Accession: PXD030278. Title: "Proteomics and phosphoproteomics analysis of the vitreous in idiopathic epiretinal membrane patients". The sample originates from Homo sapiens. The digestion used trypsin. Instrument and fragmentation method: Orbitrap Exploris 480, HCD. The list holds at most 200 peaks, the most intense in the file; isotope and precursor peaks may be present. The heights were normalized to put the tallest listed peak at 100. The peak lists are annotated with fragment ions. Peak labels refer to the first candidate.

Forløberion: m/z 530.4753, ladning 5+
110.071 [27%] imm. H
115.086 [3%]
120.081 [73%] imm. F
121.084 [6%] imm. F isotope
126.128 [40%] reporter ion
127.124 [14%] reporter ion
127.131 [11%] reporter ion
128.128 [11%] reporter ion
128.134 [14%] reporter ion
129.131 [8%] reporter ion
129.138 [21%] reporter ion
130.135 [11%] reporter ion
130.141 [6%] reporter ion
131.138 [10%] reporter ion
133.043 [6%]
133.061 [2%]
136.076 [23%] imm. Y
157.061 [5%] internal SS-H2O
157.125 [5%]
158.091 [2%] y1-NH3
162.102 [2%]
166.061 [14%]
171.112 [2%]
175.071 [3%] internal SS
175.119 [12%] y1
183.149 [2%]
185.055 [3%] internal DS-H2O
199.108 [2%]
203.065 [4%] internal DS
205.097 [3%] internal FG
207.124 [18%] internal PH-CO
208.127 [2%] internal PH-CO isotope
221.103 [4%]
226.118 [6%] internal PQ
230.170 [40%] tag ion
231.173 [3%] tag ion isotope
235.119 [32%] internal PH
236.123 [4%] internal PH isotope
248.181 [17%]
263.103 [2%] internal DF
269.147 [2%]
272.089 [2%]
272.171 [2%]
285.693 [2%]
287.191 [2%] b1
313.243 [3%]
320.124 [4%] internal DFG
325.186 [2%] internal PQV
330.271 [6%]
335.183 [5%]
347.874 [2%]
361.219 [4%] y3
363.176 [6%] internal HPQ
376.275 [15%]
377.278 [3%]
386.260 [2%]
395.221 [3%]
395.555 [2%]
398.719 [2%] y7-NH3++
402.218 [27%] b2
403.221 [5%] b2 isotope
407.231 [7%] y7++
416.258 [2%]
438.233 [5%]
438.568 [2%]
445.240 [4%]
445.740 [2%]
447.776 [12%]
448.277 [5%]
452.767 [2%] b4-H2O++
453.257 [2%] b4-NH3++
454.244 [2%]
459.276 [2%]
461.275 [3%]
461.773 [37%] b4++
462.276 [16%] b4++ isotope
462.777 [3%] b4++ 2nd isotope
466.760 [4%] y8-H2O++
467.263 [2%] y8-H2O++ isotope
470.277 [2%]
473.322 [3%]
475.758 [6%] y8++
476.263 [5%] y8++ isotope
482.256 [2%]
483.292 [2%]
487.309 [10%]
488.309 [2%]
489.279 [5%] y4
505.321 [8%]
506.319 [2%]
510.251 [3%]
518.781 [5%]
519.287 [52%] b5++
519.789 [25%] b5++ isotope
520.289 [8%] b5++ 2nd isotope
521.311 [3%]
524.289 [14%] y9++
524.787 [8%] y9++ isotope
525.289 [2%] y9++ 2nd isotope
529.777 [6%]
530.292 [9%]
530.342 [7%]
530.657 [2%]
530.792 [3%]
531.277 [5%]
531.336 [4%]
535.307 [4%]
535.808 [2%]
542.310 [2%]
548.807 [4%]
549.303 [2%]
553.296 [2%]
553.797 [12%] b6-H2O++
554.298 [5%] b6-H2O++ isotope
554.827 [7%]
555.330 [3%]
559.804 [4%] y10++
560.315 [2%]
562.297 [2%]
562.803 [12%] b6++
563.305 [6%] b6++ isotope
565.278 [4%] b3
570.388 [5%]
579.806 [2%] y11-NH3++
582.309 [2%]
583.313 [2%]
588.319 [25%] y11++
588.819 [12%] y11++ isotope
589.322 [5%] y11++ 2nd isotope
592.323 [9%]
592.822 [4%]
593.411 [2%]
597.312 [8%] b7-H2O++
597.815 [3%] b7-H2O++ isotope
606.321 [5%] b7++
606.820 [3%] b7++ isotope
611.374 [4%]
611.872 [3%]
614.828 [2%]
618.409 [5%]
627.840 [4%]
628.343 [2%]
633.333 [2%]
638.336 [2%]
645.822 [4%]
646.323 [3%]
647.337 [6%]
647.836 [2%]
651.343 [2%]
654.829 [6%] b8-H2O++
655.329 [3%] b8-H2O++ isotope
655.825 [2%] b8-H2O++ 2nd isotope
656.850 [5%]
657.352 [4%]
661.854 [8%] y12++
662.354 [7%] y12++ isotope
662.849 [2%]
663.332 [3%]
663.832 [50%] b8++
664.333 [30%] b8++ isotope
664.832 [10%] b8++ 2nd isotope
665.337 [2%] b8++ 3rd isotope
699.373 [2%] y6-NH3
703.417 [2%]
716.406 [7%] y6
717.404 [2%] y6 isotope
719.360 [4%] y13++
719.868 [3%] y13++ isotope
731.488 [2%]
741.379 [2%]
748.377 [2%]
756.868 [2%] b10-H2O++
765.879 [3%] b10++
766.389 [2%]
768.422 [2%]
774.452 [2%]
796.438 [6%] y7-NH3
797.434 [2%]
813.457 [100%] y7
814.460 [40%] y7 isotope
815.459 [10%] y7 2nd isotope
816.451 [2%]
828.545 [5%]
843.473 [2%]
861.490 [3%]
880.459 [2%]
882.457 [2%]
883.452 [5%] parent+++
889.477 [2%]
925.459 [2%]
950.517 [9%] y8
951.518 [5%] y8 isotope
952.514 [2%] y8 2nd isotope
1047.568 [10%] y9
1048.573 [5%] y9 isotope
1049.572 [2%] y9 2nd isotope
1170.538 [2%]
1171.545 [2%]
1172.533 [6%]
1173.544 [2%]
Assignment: (tmt)-GDYK(tmt)DSSDFGAPHPQVQSVR
Assignment confidence: high
Competing matches: none
Modified residues: a TMT 6/10/11-plex tag on the N-terminus and a TMT 6/10/11-plex tag on K4
Calculated monoisotopic mass: 2647.3396 Da
Precursor error: +0.2 ppm
Matched intensity: 75%
From protein: Beta-crystallin B2 (CRYBB2, P43320)
Protein positions: 169-188
Organism: Homo sapiens
Neutral mass: 2647.340 Da
Order not shown by the fragments: Q15-V16, S18-V19